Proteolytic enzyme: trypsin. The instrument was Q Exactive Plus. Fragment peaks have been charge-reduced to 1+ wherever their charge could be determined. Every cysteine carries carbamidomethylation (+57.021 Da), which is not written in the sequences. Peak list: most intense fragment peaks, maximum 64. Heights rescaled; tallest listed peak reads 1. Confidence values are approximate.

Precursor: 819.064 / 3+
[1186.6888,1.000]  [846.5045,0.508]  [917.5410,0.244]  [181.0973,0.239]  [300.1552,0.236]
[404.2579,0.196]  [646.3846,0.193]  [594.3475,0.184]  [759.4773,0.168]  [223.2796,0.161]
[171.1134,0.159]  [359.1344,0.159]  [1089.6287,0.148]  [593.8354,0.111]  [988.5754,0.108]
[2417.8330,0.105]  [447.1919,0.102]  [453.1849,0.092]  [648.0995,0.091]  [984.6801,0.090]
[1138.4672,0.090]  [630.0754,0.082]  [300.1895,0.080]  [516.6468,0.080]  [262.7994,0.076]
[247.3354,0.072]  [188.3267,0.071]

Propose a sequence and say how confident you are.
LGEM(ox)FWDWGMPTAASLIETRK 0.95

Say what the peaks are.
1186.6888 is y11, 846.5045 is y7, 917.5410 is y8, 300.1552 is b3, 404.2579 is y3, 646.3846 is y5, 759.4773 is y6, 171.1134 is b2, 359.1344 is internal DWG, 1089.6287 is y10, 593.8354 is y11++, 988.5754 is y9, 447.1919 is b4, 1138.4672 is b9

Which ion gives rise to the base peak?
m/z 1186.6888, ion y11, the last 11 residues (PTAASLIETRK), charge 1+.

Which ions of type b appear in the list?
b2, b3, b4 and b9.

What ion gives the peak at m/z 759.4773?
The ion y6 accounts for m/z 759.4773: the last 6 residues (LIETRK), charge 1+.

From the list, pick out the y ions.
y3, y5, y6, y7, y8, y9, y10 and y11.